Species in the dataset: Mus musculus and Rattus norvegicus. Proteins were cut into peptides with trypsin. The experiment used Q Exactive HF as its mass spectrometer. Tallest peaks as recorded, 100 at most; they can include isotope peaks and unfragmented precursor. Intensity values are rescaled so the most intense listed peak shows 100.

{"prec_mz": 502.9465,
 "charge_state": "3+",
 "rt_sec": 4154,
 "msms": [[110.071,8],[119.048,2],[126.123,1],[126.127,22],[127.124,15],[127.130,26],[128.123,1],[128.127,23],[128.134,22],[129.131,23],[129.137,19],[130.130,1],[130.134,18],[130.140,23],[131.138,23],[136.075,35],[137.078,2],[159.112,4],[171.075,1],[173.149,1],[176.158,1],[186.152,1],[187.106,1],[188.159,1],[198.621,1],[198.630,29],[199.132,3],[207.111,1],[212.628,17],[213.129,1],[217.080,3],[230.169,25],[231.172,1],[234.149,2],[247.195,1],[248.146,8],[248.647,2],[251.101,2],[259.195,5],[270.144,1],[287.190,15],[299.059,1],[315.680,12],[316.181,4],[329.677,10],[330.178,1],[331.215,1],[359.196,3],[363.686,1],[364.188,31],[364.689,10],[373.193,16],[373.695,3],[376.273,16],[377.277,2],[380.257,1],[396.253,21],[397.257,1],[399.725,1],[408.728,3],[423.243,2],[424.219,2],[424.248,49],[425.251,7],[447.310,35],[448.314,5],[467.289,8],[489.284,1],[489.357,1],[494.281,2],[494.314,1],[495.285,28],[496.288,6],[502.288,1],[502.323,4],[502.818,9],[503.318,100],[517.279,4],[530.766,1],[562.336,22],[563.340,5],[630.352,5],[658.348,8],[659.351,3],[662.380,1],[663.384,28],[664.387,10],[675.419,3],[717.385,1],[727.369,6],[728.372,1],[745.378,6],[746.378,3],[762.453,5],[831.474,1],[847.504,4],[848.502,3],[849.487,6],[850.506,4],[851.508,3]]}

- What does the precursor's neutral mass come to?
  Multiplying (m/z − 1.00728) by 3 gives a neutral mass of 1505.818 Da.

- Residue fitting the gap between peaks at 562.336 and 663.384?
  Taking the difference yields 101.048, in agreement with threonine (T), residue mass 101.048.

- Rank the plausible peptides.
  [TMT6plex]-GHAYSVTDAK[TMT6plex] 0.99

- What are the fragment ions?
  376.273  y1 +K[TMT6plex]
447.310  y2 +A
562.336  y3 +D
663.384  y4 +T
762.453  y5 +V
849.487  y6 +S
287.190  b1 +[TMT6plex]-G
424.248  b2 +H
212.628  b2^2
495.285  b3 +A
248.146  b3^2
658.348  b4 +Y
329.677  b4^2
745.378  b5 +S
373.193  b5^2
530.766  b8^2 +VTD
831.474  y6-18
727.369  b5-18
364.188  b5-18^2
259.195  a1
396.253  a2
467.289  a3
630.352  a4
717.385  a5
159.112  internal SV-28
187.106  internal SV
217.080  internal TD
251.101  internal YS
110.071  imm H
136.075  imm Y
230.169  whole tag
126.123  tag reporter
126.127  tag reporter
127.124  tag reporter
127.130  tag reporter
128.123  tag reporter
128.127  tag reporter
128.134  tag reporter
129.131  tag reporter
129.137  tag reporter
130.130  tag reporter
130.134  tag reporter
130.140  tag reporter
131.138  tag reporter
137.078  imm Y iso1
213.129  b2^2 iso1
231.172  whole tag iso1
248.647  b3^2 iso1
330.178  b4^2 iso1
364.689  b5-18^2 iso1
373.695  b5^2 iso1
377.277  y1 iso1
397.257  a2 iso1
425.251  b2 iso1
448.314  y2 iso1
496.288  b3 iso1
563.340  y3 iso1
659.351  b4 iso1
664.387  y4 iso1
728.372  b5-18 iso1
746.378  b5 iso1

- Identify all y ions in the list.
  y1, y2, y3, y4, y5 and y6.

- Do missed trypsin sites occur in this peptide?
  Missed cleavages: none.

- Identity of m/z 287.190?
  At m/z 287.190: b1, corresponding to the first residue (G), charge 1+.